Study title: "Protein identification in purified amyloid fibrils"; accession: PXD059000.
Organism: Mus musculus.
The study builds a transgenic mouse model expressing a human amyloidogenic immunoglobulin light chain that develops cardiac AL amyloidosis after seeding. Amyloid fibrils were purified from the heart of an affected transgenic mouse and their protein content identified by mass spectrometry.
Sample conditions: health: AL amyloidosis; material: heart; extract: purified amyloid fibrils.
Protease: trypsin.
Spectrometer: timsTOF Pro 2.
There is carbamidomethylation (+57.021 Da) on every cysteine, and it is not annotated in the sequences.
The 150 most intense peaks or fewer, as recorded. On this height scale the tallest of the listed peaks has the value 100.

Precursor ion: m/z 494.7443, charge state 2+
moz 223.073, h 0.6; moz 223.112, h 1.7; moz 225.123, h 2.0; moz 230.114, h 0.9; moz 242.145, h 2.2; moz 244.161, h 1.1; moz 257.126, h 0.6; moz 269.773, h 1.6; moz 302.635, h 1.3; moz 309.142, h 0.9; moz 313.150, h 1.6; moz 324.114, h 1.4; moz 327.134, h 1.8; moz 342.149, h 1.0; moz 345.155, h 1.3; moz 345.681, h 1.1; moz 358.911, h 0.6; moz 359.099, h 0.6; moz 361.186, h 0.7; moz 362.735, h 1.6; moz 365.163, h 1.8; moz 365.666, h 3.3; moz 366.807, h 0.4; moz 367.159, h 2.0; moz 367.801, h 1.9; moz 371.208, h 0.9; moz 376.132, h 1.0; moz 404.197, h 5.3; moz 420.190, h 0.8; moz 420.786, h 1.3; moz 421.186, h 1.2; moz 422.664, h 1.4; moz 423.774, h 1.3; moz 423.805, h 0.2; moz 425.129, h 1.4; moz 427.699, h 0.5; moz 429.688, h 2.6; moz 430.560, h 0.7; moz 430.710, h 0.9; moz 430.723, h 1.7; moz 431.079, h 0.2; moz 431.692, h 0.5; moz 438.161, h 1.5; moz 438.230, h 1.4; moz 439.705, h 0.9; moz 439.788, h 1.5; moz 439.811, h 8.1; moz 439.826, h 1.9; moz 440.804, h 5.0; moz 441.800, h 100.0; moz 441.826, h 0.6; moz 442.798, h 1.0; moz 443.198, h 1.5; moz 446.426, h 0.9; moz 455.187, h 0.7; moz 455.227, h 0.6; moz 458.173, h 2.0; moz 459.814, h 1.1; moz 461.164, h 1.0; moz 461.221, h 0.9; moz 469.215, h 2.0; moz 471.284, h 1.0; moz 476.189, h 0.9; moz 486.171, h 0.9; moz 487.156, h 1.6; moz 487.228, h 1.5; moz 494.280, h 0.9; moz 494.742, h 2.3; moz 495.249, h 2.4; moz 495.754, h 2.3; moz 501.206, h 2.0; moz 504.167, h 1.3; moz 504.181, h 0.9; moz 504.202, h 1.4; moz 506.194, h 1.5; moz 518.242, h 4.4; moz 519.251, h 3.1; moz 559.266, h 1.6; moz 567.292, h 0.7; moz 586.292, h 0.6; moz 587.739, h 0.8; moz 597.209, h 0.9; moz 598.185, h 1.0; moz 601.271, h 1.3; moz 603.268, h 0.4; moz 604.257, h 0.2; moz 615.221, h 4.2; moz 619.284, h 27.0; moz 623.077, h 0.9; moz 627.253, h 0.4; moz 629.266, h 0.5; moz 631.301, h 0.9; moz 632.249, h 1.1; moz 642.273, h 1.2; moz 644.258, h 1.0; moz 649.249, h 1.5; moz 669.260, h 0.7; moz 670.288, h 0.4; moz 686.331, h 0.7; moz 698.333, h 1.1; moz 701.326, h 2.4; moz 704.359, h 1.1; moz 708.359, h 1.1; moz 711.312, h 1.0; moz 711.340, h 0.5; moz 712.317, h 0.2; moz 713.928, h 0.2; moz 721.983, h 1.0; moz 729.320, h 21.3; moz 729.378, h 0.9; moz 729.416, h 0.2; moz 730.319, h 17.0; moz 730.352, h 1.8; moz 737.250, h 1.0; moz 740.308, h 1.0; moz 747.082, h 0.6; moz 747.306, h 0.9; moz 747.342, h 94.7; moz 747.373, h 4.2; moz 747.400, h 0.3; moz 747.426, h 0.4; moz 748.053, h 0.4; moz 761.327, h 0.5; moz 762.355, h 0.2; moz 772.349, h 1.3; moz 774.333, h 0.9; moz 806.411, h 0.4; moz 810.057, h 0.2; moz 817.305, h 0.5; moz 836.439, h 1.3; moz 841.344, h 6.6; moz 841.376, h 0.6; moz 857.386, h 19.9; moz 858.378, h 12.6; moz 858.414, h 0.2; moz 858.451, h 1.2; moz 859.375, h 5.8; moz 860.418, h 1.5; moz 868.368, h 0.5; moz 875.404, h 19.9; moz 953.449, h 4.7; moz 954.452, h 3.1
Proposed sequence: LQQTNCPK (0.99)
PTMs: only the fixed ones | Monoisotopic mass: 987.4808 Da | Mass error: -6.8 ppm | Explained intensity: 50% | Bonds covered: 6 of 7 | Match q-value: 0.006 | Protein: Retinoic acid receptor responder protein 2 (Rarres2, Q9DD06) | Organism: Mus musculus | Observed mass: 987.474 Da
Fragment matches: 244.161: y2, 404.197: y3, 518.242: y4, 619.284: y5, 747.342: y6, 875.404: y7, 242.145: b2, 501.206: y4-NH3, 601.271: y5-H2O, 729.320: y6-H2O, 365.163: y6-H2O++, 365.666: y6-NH3++, 857.386: y7-H2O, 858.378: y7-NH3, 429.688: y7-NH3++, 225.123: b2-NH3, 567.292: b5-H2O, 494.742: prec++, 230.114: QT internal, 504.181: QTNC internal, 730.319: y6-H2O isotope, 859.375: y7-NH3 isotope